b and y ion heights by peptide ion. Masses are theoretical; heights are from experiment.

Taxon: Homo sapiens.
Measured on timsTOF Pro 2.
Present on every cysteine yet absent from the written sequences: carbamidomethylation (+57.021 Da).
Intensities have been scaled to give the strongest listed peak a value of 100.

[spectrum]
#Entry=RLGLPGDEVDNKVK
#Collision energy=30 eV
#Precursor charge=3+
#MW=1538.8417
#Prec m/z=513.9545
m/z & RA & Ion \\
246.181 & 57.7 & y2 \\
327.214 & 69.3 & b3 \\
351.711 & 62.8 & y6(2+) \\
355.203 & 26.5 & b7(2+) \\
440.298 & 100.0 & b4 \\
488.319 & 76.3 & y4 \\
537.351 & 50.2 & b5 \\
594.372 & 31.2 & b6 \\
603.346 & 64.6 & y5 \\
697.375 & 89.7 & b13(2+) \\
702.414 & 55.8 & y6 \\
709.399 & 80.9 & b7 \\
831.457 & 28.4 & y7 \\
838.442 & 88.4 & b8 \\
937.510 & 50.7 & b9 \\
946.484 & 46.5 & y8 \\
1003.505 & 52.1 & y9 \\
1100.558 & 64.2 & y10 \\
1166.580 & 38.1 & b11 \\

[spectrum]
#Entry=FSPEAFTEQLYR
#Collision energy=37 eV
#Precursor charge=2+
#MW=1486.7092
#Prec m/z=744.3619
m/z & RA & Ion \\
235.108 & 59.2 & b2 \\
338.182 & 63.1 & y2 \\
451.266 & 59.2 & y3 \\
461.203 & 49.0 & b4 \\
532.240 & 59.7 & b5 \\
579.325 & 46.1 & y4 \\
679.309 & 82.5 & b6 \\
708.367 & 85.0 & y5 \\
809.415 & 84.5 & y6 \\
909.399 & 38.8 & b8 \\
956.484 & 77.7 & y7 \\
1027.521 & 100.0 & y8 \\
1156.563 & 74.3 & y9 \\
1253.616 & 67.5 & y10 \\
1340.648 & 26.7 & y11 \\

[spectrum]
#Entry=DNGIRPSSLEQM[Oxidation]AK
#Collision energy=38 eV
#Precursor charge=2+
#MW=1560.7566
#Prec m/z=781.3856
m/z & RA & Ion \\
909.435 & 93.7 & y8 \\
1006.487 & 40.6 & y9 \\
1069.527 & 77.5 & b10 \\
1162.589 & 100.0 & y10 \\
1344.621 & 62.2 & b12 \\

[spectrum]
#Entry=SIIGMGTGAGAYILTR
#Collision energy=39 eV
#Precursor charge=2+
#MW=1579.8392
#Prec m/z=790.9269
m/z & RA & Ion \\
276.167 & 3.9 & y2 \\
314.207 & 40.8 & b3 \\
371.229 & 47.5 & b4 \\
389.251 & 45.8 & y3 \\
502.269 & 53.9 & b5 \\
502.335 & 48.9 & y4 \\
559.291 & 37.6 & b6 \\
660.339 & 45.4 & b7 \\
665.398 & 45.0 & y5 \\
736.435 & 44.0 & y6 \\
793.457 & 100.0 & y7 \\
845.419 & 50.3 & b10 \\
864.494 & 58.5 & y8 \\
921.515 & 94.0 & y9 \\
1022.563 & 15.2 & y10 \\
1079.584 & 64.6 & y11 \\
1210.625 & 53.2 & y12 \\
1267.646 & 41.5 & y13 \\
1380.730 & 55.7 & y14 \\

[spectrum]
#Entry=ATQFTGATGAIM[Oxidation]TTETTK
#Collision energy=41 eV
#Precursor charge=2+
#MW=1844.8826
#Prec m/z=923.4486
m/z & RA & Ion \\
301.151 & 70.6 & b3 \\
448.219 & 70.6 & b4 \\
549.267 & 73.2 & b5 \\
579.298 & 62.7 & y5 \\
677.325 & 63.4 & b7 \\
778.373 & 77.8 & b8 \\
827.382 & 81.1 & y7 \\
906.432 & 100.0 & b10 \\
940.466 & 47.7 & y8 \\
1011.503 & 74.5 & y9 \\
1019.516 & 66.7 & b11 \\
1068.524 & 96.7 & y10 \\
1166.551 & 42.5 & b12 \\
1169.572 & 22.9 & y11 \\
1240.609 & 46.4 & y12 \\
1297.630 & 63.4 & y13 \\
1398.678 & 68.0 & y14 \\
1545.746 & 27.4 & y15 \\